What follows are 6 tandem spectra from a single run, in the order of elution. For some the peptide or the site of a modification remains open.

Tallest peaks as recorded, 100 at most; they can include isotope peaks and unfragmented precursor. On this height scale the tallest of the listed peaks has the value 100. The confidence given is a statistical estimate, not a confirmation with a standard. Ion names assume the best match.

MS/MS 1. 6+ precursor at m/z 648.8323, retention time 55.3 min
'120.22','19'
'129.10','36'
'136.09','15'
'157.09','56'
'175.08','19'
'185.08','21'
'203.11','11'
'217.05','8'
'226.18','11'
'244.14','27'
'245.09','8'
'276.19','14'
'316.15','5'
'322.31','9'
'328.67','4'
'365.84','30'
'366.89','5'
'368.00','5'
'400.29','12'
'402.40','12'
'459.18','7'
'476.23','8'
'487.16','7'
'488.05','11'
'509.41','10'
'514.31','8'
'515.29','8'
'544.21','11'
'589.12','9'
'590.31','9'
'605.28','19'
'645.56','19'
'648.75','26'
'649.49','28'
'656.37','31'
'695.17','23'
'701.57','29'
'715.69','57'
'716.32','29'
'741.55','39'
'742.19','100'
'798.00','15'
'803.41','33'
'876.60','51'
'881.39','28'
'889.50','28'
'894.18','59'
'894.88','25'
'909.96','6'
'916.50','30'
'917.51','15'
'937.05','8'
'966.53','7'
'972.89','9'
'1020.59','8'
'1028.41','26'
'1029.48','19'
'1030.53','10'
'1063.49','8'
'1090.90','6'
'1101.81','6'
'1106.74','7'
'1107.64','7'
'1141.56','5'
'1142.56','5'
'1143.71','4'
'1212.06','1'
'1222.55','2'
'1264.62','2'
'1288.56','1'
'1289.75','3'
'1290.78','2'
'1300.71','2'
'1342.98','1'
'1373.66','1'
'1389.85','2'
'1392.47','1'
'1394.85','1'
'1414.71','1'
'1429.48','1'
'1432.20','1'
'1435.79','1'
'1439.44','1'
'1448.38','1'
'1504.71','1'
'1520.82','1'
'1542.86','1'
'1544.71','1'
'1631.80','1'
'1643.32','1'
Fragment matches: no assignments
Candidate sequences: none found

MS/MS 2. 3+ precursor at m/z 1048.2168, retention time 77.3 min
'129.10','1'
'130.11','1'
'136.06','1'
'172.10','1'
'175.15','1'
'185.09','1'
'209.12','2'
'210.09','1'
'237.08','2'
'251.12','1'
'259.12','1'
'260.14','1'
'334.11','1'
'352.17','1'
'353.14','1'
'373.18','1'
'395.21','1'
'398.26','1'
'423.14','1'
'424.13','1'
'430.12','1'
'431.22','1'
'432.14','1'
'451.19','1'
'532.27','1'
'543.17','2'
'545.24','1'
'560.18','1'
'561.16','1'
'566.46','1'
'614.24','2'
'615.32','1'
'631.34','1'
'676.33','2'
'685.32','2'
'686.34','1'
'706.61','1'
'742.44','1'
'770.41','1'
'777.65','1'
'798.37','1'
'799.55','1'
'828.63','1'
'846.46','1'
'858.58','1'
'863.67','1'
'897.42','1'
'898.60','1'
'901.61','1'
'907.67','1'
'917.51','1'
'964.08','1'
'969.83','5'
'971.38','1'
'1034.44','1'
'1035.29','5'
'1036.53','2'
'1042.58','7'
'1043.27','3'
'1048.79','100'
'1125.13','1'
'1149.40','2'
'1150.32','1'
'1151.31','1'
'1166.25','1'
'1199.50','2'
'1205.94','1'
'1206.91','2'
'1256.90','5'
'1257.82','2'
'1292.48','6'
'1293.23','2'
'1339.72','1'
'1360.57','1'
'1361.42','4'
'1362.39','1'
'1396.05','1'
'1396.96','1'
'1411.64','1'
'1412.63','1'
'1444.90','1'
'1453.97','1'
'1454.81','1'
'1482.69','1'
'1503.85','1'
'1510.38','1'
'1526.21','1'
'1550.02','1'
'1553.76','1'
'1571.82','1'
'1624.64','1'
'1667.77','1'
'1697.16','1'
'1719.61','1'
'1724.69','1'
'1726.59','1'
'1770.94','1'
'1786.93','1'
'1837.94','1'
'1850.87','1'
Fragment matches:
m/z 175.15: y1
m/z 1035.29: y19^2
m/z 1256.90: y23^2
m/z 1292.48: y24^2
m/z 1360.57: y25^2
m/z 1396.05: y26^2
m/z 1453.97: y27^2
m/z 969.83: y27^3
m/z 237.08: b2
m/z 352.17: b3
m/z 423.14: b4
m/z 560.18: b5
m/z 631.34: b6
m/z 828.63: b16^2
m/z 1786.93: b17
m/z 1339.72: y12-17
m/z 1444.90: y27-18^2
m/z 334.11: b3-18
m/z 209.12: a2
m/z 395.21: a4
m/z 532.27: a5
m/z 1042.58: prec-18^3
m/z 353.14: b3 13C
Candidate sequences:
  HVDAHATLNDGVVVQVMGLLSNNNQ(+0.98)ALRR - 25%
  HVDAHATLNDGVVVQVMGLLSNNN(+0.98)QALRR - 20%
  HVDAHATLNDGVVVQVMGLLSN(+0.98)NNQALRR - 20%
  HVDAHATLNDGVVVQVMGLLSNN(+0.98)NQALRR - 20%
  none of these - 15%
Same sequence; the site is what is uncertain.

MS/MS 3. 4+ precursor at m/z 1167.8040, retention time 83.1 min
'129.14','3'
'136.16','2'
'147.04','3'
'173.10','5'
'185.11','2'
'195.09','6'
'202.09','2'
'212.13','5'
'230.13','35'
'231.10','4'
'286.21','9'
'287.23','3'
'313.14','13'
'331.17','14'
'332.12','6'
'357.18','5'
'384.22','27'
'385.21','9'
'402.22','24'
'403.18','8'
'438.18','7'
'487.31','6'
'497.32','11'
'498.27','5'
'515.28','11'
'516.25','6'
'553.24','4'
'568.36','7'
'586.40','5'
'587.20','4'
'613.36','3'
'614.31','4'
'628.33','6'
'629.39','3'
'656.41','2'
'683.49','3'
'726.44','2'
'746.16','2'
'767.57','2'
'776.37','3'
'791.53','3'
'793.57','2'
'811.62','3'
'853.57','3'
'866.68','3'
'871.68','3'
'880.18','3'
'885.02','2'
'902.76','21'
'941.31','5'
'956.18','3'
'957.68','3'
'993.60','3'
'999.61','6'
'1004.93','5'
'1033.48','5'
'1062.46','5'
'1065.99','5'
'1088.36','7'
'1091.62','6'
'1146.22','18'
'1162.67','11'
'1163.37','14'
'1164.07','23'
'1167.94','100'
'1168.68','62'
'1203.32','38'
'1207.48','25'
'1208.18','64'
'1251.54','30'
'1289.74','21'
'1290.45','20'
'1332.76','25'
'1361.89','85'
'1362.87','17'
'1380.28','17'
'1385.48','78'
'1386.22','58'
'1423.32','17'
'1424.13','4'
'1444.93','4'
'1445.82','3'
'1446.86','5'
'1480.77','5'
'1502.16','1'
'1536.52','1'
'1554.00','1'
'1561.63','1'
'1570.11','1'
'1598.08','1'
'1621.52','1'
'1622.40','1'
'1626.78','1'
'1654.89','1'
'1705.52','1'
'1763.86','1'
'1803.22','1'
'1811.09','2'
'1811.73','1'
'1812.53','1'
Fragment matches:
m/z 147.04: y1
m/z 438.18: y3
m/z 553.24: y4
m/z 1088.36: y8
m/z 1203.32: y9
m/z 1207.48: y30^3
m/z 230.13: b2
m/z 331.17: b3
m/z 402.22: b4
m/z 515.28: b5
m/z 586.40: b6
m/z 129.14: y1-18
m/z 212.13: b2-18
m/z 313.14: b3-18
m/z 384.22: b4-18
m/z 497.32: b5-18
m/z 568.36: b6-18
m/z 656.41: b7-17
m/z 202.09: a2
m/z 487.31: a5
m/z 1332.76: y33^3 or a13
m/z 1163.37: prec-18^4
m/z 136.16: Y immonium
m/z 403.18: b4 13C
Candidate sequences:
  TQTAIASEDMPNTLTEAEKLLTQHENIKNEIDNYEEDYQK selected as M+1 - 60%
  TQTAIASEDMPNTLTEAEKLLTQHENIKN(+0.98)EIDNYEEDYQK - 10%
  TQTAIASEDMPNTLTEAEKLLTQHEN(+0.98)IKNEIDNYEEDYQK - 10%
  TQTAIASEDMPNTLTEAEKLLTQ(+0.98)HENIKNEIDNYEEDYQK - 5%
  none of these - 15%
Source protein: Spectrin beta chain, non-erythrocytic 1 (Sptbn1, Q62261)

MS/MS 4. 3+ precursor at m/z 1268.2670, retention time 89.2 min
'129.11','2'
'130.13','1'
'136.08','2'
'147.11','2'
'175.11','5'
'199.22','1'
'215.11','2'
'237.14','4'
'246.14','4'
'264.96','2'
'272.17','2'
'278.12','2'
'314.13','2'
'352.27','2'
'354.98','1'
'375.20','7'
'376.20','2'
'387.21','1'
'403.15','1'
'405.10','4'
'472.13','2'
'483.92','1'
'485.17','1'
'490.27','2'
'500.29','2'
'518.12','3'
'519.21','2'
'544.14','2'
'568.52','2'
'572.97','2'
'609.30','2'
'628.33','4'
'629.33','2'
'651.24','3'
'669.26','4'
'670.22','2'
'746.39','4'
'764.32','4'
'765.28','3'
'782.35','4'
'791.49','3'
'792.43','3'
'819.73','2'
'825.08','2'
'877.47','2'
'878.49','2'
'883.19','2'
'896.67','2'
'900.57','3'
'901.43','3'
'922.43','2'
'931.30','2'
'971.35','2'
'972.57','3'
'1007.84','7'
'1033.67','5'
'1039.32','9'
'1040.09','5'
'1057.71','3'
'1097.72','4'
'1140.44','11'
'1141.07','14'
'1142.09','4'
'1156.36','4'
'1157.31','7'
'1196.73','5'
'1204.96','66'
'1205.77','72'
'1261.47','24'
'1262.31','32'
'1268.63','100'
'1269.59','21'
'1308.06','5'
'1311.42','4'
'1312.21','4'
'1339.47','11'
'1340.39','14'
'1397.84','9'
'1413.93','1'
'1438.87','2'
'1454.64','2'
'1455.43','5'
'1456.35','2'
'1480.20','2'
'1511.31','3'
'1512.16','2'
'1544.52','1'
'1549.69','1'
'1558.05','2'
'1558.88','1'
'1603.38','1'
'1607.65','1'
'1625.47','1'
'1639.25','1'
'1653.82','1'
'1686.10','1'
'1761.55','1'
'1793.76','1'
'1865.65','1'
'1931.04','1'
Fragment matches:
m/z 175.11: y1
m/z 246.14: y2
m/z 375.20: y3
m/z 490.27: y4
m/z 900.57: y15^2
m/z 1156.36: y20^2
m/z 1204.96: y21^2
m/z 1261.47: y22^2
m/z 1339.47: y24^2
m/z 264.96: b2
m/z 352.27: b3
m/z 669.26: b6
m/z 782.35: b7
m/z 472.13: y4-18
m/z 1039.32: y28-18^3
m/z 651.24: b6-18
m/z 764.32: b7-18
m/z 877.47: b8-18
m/z 1340.39: b25-18^2
m/z 237.14: a2
m/z 1262.31: prec-18^3
m/z 136.08: Y immonium
m/z 376.20: y3 13C
Candidate sequences:
  TYSSDDILDDGVLPPTVTLSETSYQSERLEDEAR selected as M+1 - 35%
  TYSSDDILDDGVLPPTVTLSETSYQ(+0.98)SERLEDEAR - 35%
  none of these - 30%
The extra dalton could be deamidation or an isotope peak.

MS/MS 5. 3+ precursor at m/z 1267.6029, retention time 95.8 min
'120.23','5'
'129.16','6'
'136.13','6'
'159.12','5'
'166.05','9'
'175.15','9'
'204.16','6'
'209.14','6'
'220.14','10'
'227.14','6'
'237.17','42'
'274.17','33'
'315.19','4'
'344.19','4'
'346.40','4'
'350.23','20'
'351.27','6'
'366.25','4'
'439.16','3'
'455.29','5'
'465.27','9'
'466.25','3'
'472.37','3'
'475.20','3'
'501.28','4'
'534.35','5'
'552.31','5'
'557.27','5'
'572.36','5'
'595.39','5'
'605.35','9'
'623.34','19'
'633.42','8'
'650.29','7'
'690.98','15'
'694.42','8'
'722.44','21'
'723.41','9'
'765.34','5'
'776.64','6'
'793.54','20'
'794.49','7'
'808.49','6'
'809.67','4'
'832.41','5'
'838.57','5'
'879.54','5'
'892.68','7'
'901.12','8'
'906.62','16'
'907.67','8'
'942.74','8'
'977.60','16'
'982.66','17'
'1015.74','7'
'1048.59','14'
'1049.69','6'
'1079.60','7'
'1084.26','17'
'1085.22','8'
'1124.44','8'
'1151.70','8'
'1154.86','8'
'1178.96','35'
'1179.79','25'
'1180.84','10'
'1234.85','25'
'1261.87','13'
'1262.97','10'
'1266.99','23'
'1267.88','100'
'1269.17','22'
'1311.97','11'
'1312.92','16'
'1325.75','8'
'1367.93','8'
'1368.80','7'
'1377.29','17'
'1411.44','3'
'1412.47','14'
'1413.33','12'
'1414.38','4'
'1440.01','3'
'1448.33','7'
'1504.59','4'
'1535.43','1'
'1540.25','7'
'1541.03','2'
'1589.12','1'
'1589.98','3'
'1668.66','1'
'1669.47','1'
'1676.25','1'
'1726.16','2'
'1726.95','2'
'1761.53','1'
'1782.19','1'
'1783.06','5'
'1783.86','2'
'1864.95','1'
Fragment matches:
m/z 175.15: y1
m/z 274.17: y2
m/z 690.98: y11^2
m/z 1312.92: y22^2
m/z 1377.29: y23^2
m/z 1412.47: y24^2
m/z 1448.33: y25^2
m/z 1504.59: y26^2
m/z 1540.25: y27^2
m/z 1589.98: y28^2
m/z 1084.26: y29^3
m/z 1668.66: y30^2
m/z 1726.16: y31^2
m/z 1783.06: y32^2
m/z 1234.85: y33^3
m/z 237.17: b2
m/z 350.23: b3
m/z 465.27: b4
m/z 552.31: b5
m/z 623.34: b6
m/z 722.44: b7
m/z 793.54: b8
m/z 906.62: b9
m/z 977.60: b10
m/z 534.35: b5-18
m/z 605.35: b6-18
m/z 209.14: a2
m/z 595.39: a6
m/z 694.42: a7
m/z 1048.59: b11 or y17^2
m/z 120.23: F immonium
m/z 159.12: W immonium
m/z 351.27: b3 13C
m/z 466.25: b4 13C
m/z 723.41: b7 13C
m/z 794.49: b8 13C
m/z 907.67: b9 13C
Candidate sequences:
  VHLDSAVALAAESPVNMMPWQ(+0.98)GDTNNMIDRFDVR - 35%
  VHLDSAVALAAESPVN(+0.98)MMPWQGDTNNMIDRFDVR - 20%
  VHLDSAVALAAESPVNMMPWQGDTNN(+0.98)MIDRFDVR - 5%
  VHLDSAVALAAESPVNMMPWQGDTN(+0.98)NMIDRFDVR - 5%
  none of these - 35%
Same sequence; the site is what is uncertain.

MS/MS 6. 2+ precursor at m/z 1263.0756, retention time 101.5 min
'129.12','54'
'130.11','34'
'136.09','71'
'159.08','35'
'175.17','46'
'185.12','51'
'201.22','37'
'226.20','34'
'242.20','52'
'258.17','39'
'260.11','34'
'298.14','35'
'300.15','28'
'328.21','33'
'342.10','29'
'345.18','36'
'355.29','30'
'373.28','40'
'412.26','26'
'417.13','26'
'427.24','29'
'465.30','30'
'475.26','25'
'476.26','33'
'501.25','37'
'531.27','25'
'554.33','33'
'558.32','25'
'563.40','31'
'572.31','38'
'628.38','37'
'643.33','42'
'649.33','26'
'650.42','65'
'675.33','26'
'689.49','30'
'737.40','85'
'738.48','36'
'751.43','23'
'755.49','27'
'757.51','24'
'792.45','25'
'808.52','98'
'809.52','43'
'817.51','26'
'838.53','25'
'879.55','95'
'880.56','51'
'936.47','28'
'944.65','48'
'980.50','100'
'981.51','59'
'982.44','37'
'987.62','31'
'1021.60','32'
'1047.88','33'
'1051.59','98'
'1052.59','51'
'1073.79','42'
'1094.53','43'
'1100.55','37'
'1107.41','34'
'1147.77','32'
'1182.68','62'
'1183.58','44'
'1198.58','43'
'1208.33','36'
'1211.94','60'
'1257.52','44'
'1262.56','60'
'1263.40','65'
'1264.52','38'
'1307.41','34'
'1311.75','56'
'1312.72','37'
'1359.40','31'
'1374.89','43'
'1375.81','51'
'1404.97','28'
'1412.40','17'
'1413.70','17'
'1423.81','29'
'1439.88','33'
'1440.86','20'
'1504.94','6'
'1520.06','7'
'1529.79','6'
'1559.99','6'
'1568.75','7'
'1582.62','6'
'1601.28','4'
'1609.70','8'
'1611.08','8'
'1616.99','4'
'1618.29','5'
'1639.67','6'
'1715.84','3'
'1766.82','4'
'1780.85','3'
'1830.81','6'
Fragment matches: no assignments
Candidate sequences: no peptide assigned

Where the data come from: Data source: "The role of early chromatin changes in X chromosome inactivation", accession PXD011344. Derived from Mus musculus. Cleaved with trypsin. The measurements used Orbitrap Fusion as the mass spectrometer and HCD for fragmentation. Fragments were measured at unit resolution, so match them within 0.5 m/z.